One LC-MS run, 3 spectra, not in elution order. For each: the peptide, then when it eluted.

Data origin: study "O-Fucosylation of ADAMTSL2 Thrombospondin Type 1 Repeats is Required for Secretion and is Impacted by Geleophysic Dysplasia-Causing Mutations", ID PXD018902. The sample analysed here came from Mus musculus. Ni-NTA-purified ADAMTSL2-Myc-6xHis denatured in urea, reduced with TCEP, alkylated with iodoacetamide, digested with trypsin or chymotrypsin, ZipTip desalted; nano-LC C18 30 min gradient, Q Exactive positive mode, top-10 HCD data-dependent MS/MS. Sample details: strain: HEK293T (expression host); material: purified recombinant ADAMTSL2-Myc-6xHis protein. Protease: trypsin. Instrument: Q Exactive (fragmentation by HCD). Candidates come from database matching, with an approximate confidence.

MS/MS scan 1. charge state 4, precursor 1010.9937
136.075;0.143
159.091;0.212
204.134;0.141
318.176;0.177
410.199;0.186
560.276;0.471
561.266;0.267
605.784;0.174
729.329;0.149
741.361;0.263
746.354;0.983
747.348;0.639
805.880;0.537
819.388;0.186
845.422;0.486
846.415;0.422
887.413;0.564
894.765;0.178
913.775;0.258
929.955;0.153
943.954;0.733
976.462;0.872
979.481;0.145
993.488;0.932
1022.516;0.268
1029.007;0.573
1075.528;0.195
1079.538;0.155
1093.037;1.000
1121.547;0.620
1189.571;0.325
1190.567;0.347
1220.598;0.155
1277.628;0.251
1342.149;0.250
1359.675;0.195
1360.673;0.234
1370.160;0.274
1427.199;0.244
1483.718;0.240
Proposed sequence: YRRPMDVYETGIEYIVAQGPTNQGLNVMVWNQNGK
Probability: 0.99
Peak annotations: 1093.037 is b18++, 746.354 is y6, 993.488 is b16++, 976.462 is y8, 943.954 is b15++, 1121.547 is b19++, 1029.007 is b17++, 887.413 is b14++, 805.880 is b13++, 845.422 is y7, 560.276 is y5, 1190.567 is y10 13C, 1189.571 is y10, 1370.160 is b24++, 741.361 is b12++, 913.775 is b24+++, 1277.628 is b22++, 1483.718 is b26++, 1360.673 is y12 13C, 159.091 is Imm-W, 1359.675 is y12, 1075.528 is y9, 410.199 is b6++, 819.388 is b6, 894.765 is b23+++, 318.176 is y3, 605.784 is b9++, 1220.598 is b21++, 729.329 is y6-NH3, 136.075 is Imm-Y, 204.134 is y2
RT (min): 24.3

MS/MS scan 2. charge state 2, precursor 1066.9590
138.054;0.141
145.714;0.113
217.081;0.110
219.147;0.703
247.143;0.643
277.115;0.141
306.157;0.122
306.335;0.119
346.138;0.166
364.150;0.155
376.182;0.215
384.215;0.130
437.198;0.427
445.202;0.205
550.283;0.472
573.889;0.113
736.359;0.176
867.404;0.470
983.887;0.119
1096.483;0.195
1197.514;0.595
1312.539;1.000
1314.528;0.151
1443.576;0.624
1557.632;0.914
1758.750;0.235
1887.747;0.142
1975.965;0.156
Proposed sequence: VFESINMDTNDMWLMMR
Probability: 0.99
Peak annotations: 1312.539 is y10, 1557.632 is y12, 219.147 is a2, 247.143 is b2, 1443.576 is y11, 1197.514 is y9, 550.283 is y4, 867.404 is y6, 437.198 is y3, 376.182 is b3, 445.202 is b4-H2O, 1096.483 is y8, 736.359 is y5, 346.138 is FES-H2O internal, 364.150 is FES internal, 277.115 is FE internal, 306.157 is y2, 217.081 is ES internal
RT (min): 25.6

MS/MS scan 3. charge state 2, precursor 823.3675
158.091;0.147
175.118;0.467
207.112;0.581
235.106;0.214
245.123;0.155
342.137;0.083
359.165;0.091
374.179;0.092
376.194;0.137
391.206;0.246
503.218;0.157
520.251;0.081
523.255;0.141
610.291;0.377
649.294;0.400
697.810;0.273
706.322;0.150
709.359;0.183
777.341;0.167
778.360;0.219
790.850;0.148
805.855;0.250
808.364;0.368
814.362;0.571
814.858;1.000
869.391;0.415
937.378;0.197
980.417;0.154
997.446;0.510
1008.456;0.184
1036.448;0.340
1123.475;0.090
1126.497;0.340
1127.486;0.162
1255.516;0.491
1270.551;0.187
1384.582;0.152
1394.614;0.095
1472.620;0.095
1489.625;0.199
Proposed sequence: SFREEQC[+57.0215]VSFNSR
Probability: 0.99
Peak annotations: 814.858 is precursor-NH3++, 207.112 is a2, 814.362 is precursor-H2O++, 997.446 is y8, 1255.516 is y10, 175.118 is y1, 869.391 is y7, 649.294 is b5, 610.291 is y5, 1126.497 is y9, 1036.448 is b8, 697.810 is y11-NH3++, 391.206 is b3, 235.106 is b2, 937.378 is b7, 1270.551 is b10, 1008.456 is a8, 709.359 is y6, 777.341 is b6, 503.218 is b4-NH3, 245.123 is y2-NH3, 980.417 is y8-NH3, 1384.582 is b11, 706.322 is y11++, 158.091 is y1-NH3, 523.255 is y4, 376.194 is y3, 1394.614 is y11-NH3, 374.179 is b3-NH3, 359.165 is y3-NH3, 1123.475 is b9, 520.251 is b4
RT (min): 14.5